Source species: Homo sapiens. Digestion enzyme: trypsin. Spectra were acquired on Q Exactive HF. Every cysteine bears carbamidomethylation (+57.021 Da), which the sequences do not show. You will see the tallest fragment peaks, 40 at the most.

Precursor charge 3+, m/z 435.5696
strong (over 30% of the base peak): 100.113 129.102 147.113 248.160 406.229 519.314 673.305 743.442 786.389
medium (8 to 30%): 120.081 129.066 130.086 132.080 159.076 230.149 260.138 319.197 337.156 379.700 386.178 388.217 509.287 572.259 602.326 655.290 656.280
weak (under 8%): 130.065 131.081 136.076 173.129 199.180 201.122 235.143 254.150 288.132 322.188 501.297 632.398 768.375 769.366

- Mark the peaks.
  147.113 → y1 +K
248.160 → y2 +T
319.197 → y3 +A
406.229 → y4 +S
519.314 → y5 +I
632.398 → y6 +L
509.287 → y9(2+) +RND
602.326 → y10(2+) +W
288.132 → b2 +TW
673.305 → b5 +RND
337.156 → b5(2+)
786.389 → b6 +L
129.102 → y1-H2O
130.086 → y1-NH3
230.149 → y2-H2O
388.217 → y4-H2O
501.297 → y5-H2O
655.290 → b5-H2O
656.280 → b5-NH3
768.375 → b6-H2O
769.366 → b6-NH3
260.138 → a2
131.081 → int. SA-CO
159.076 → int. SA
173.129 → int. IS-CO
201.122 → int. IS
386.178 → int. RND
572.259 → int. WRND

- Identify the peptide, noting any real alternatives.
  TWRNDLISATK - almost certain

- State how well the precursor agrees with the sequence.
  The calculated m/z comes out at 435.5701, for an error of -1.1 ppm.

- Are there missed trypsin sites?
  1 missed: after R3.

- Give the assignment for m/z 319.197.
  The ion y3 gives the peak at m/z 319.197; it corresponds to the last 3 residues (ATK), charge 1+.

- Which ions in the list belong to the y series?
  y1, y2, y3, y4, y5, y6, y9 and y10.